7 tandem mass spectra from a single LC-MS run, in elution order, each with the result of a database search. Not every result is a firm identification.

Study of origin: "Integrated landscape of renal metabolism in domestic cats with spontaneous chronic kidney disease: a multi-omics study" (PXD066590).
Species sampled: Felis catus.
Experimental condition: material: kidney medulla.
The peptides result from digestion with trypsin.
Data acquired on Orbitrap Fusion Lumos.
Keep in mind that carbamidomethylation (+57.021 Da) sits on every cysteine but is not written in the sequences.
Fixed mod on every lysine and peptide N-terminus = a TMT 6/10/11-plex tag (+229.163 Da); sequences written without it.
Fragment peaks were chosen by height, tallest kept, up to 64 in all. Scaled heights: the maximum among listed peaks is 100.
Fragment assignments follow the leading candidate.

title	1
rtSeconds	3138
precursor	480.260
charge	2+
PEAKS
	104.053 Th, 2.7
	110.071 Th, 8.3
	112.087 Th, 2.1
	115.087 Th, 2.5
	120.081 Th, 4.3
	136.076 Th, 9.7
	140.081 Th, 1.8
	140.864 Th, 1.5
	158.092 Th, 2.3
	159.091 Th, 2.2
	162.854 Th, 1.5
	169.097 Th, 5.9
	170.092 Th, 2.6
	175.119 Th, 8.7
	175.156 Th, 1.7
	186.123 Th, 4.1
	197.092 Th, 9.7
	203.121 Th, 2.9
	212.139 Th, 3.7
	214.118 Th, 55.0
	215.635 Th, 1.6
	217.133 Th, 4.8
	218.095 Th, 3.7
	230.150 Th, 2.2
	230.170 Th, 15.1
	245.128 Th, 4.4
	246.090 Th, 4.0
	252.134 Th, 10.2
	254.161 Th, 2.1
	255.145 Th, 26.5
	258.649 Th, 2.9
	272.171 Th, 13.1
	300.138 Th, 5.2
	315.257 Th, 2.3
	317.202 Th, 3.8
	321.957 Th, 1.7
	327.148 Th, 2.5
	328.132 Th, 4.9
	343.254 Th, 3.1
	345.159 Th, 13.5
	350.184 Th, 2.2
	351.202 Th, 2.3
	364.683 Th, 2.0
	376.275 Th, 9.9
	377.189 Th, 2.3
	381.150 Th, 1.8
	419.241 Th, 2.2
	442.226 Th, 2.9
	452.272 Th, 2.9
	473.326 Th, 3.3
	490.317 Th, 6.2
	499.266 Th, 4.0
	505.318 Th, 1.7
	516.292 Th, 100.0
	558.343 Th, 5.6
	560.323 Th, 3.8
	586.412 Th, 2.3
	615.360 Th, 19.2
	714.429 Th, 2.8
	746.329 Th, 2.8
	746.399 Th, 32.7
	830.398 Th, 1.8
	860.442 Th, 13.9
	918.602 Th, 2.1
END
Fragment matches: none made
Sequence: no reliable match

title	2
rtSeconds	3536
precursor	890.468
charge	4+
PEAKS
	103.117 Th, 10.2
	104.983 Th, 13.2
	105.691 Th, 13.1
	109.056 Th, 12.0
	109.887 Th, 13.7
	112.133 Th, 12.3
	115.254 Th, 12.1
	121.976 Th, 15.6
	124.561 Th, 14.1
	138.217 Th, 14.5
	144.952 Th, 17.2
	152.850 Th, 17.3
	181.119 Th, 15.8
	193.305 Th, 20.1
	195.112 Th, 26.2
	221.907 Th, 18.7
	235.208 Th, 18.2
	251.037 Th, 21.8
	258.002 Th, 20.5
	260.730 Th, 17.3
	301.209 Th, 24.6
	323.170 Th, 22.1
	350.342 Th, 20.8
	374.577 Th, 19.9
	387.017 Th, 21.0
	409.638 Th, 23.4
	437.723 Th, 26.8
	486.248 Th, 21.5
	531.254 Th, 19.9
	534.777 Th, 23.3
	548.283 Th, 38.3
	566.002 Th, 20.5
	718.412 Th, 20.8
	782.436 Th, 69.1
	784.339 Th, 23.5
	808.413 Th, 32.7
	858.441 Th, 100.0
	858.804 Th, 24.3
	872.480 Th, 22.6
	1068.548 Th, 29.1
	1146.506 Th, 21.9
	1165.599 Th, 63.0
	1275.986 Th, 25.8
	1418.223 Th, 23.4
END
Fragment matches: none made
Sequence: no confident match

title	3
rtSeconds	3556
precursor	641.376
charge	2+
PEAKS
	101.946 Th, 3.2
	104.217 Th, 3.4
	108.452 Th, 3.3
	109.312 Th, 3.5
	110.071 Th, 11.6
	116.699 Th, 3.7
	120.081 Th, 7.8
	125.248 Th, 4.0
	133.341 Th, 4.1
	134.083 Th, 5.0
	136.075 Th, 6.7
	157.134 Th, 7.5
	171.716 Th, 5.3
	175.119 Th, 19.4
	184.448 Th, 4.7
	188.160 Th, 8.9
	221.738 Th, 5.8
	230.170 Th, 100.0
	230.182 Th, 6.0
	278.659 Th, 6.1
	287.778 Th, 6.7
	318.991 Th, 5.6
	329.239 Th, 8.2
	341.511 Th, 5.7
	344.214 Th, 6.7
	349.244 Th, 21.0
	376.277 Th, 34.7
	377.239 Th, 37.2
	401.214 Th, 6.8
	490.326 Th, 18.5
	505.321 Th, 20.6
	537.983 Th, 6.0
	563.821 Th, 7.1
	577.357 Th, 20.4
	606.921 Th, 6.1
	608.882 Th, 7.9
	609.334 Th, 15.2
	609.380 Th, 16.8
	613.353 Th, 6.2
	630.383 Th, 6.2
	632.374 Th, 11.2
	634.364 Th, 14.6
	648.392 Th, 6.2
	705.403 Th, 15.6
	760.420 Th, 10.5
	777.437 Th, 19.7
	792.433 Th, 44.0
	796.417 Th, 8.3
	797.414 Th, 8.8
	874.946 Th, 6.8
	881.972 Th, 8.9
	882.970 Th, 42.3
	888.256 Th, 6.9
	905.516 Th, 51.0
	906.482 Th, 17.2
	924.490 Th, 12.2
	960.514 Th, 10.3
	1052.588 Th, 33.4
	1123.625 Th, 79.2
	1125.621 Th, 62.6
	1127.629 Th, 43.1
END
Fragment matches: none made
Sequence: no peptide assigned

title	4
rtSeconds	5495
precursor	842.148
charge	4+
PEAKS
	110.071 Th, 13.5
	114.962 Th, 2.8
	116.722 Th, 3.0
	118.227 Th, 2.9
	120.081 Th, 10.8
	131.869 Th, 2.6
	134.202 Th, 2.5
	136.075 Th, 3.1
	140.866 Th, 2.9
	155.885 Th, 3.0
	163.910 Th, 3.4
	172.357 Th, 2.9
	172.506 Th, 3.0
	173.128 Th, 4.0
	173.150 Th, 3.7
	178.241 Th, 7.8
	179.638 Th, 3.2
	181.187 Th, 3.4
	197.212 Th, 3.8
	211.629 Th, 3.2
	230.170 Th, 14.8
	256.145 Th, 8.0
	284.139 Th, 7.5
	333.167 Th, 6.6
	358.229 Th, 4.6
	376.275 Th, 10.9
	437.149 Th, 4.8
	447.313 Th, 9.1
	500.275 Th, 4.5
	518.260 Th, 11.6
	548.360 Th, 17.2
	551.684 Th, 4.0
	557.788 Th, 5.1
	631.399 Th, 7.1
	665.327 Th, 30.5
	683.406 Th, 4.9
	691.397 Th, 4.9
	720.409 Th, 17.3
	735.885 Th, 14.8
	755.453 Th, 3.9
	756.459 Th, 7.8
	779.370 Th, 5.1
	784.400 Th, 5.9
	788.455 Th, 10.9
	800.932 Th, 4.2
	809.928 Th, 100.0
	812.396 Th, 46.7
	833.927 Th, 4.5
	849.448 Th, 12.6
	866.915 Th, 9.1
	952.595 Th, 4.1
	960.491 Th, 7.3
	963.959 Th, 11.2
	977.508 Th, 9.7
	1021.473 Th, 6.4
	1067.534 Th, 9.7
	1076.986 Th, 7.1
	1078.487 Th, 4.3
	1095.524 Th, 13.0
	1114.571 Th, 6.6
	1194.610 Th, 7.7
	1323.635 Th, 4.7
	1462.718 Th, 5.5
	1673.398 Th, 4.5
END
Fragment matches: none made
Sequence: no peptide assigned

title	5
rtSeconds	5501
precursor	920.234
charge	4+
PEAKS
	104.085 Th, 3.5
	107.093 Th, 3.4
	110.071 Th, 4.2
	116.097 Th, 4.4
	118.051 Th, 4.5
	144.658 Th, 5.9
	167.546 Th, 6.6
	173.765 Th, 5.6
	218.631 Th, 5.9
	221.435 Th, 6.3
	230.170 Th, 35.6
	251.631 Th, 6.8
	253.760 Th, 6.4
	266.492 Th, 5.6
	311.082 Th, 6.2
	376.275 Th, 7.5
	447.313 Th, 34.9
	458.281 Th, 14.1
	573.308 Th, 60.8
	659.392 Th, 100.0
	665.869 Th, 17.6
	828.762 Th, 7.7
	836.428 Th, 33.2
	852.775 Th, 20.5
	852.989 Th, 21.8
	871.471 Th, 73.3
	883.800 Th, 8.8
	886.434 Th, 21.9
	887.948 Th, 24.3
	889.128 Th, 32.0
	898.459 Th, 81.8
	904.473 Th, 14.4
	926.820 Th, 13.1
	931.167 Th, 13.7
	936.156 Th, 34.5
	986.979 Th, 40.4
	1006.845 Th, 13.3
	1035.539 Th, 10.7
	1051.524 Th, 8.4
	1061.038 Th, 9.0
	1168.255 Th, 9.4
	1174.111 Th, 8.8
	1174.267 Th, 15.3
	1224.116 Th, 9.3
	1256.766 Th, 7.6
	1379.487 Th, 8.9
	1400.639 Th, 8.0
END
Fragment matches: none made
Sequence: no confident match

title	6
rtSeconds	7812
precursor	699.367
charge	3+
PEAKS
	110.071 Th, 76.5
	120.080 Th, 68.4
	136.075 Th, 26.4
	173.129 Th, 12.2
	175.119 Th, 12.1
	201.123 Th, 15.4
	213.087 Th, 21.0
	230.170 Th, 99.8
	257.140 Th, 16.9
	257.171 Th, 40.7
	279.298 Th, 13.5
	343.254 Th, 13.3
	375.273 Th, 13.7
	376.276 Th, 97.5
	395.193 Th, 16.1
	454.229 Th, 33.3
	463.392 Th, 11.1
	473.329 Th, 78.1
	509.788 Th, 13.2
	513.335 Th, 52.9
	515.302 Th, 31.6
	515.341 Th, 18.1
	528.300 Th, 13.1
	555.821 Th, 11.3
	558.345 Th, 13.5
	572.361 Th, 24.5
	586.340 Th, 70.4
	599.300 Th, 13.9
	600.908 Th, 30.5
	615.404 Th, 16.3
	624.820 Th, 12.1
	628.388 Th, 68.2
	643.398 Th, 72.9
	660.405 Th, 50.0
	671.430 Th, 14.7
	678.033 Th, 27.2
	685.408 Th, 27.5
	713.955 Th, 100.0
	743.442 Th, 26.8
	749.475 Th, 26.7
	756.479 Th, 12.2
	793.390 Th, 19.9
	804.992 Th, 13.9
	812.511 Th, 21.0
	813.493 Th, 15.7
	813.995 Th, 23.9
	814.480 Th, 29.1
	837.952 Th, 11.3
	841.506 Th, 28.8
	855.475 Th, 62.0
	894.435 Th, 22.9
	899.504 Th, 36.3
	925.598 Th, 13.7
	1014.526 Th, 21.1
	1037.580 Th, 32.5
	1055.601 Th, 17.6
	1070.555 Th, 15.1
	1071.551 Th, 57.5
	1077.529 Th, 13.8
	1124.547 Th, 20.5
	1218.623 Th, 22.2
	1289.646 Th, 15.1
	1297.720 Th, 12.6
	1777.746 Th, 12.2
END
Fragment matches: none made
Sequence: unassigned
Seems to contain ions of: VSVGAPDLSLEAPESGIKLPK, 4+, precursor 699.42. Ions: y1 (376.276) | y2 (473.329) | b3 (515.341) | b4 (572.361) | b5 (643.398) | b7 (855.475) | b11 (1297.720)

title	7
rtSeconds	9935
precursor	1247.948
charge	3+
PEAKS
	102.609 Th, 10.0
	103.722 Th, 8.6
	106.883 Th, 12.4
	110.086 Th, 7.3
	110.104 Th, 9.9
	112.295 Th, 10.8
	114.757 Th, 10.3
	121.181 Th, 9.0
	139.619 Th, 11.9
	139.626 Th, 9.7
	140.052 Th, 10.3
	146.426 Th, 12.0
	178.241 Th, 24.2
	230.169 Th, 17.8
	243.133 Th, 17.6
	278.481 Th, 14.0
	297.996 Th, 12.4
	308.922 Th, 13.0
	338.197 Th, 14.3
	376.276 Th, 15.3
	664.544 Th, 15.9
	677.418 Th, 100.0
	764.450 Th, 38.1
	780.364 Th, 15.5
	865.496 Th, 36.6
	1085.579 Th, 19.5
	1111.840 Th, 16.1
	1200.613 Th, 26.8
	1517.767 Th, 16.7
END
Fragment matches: none made
Sequence: unknown